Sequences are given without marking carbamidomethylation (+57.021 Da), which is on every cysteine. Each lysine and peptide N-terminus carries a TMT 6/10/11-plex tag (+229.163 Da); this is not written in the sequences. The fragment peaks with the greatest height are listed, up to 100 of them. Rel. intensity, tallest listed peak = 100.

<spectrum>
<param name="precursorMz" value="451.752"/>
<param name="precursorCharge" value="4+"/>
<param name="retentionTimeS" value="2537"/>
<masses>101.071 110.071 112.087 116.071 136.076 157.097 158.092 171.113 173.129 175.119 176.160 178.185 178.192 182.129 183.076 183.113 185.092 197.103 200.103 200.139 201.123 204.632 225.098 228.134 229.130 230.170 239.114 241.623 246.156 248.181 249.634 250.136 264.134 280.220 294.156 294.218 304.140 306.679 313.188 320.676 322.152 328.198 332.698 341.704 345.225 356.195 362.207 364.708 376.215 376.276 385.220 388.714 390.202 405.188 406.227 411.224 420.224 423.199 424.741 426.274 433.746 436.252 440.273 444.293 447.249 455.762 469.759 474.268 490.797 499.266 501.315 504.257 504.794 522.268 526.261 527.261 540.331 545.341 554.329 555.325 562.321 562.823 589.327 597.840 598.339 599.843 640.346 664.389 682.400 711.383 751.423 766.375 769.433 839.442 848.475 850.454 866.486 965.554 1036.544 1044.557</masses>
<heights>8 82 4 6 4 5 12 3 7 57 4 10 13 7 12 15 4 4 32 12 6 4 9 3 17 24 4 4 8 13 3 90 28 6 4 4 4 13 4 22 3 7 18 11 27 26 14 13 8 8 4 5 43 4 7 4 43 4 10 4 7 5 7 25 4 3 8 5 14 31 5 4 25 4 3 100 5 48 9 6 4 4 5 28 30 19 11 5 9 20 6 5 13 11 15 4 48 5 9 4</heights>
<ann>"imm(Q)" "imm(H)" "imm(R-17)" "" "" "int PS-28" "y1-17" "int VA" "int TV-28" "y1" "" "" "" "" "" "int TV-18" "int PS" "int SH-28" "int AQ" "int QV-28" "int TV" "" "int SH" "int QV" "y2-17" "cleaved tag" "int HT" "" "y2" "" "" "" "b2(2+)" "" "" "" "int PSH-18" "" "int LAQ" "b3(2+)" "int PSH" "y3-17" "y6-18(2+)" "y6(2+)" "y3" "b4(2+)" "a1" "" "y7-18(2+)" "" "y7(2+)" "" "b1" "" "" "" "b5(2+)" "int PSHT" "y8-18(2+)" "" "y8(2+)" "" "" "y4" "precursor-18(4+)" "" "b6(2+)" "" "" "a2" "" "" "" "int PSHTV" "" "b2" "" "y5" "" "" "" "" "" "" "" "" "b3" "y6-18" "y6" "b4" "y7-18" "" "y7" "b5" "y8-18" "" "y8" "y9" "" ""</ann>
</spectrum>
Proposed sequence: CHLAQVPSHTVVAR (confidence 99%)
Modifications: only the fixed ones; Calculated monoisotopic mass: 1802.9777 Da; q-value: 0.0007; From protein: Serotransferrin (TF, P02787); Position in protein: 260-273; Taxon: Homo sapiens; Observed mass: 1802.979 Da; Peptide ends: one end was not made by the enzyme; Stretches of unproven order: none

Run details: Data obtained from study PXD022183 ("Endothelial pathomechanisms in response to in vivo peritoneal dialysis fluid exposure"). The sample originates from Homo sapiens. For digestion, trypsin was used. Instrument = Q Exactive; fragmentation = HCD.